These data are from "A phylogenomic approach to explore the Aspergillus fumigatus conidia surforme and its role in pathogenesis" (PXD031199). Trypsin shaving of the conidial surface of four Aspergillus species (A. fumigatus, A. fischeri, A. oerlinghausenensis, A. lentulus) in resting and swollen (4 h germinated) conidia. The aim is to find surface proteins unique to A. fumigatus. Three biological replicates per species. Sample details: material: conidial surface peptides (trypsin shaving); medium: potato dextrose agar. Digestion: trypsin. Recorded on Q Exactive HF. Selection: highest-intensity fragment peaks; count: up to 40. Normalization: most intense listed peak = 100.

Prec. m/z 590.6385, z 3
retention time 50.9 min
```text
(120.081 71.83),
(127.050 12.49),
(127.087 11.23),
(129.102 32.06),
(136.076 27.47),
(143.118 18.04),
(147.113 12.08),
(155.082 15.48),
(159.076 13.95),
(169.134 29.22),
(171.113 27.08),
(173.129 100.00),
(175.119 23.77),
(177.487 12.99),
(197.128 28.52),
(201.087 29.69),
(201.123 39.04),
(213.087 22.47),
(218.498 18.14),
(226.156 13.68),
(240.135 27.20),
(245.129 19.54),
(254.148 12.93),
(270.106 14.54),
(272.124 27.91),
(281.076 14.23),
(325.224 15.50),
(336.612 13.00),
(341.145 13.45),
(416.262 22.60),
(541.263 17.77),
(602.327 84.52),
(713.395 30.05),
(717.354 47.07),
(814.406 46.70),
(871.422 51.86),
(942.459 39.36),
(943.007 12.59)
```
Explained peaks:
y(1) +R: 175.119
y(3) +LQ: 416.262
y(5) +GE: 602.327
y(6) +D: 717.354
y(7) +P: 814.406
y(8) +G: 871.422
y(9) +A: 942.459
b(2) +SL: 201.123
b(3)-H2O: 254.148
a(2): 173.129
int. GP-CO: 127.087
int. AV-CO: 143.118
int. GP: 155.082
int. SA: 159.076
int. AV: 171.113
int. AE: 201.087
int. PD: 213.087
int. AEA: 272.124
int. AGPD: 341.145
Putative peptide: SLAEAVSAVAGPDGELQR - 90%
Modifications: none
Theoretical neutral mass: 1768.8955 Da
Precursor error: -1.1 ppm
Share of listed intensity explained: 60%
Bonds covered: 8 of 17
Neutral mass: 1768.894 Da
Order not shown by the fragments: S1-L2, A3-V9, G14-E15, L16-Q17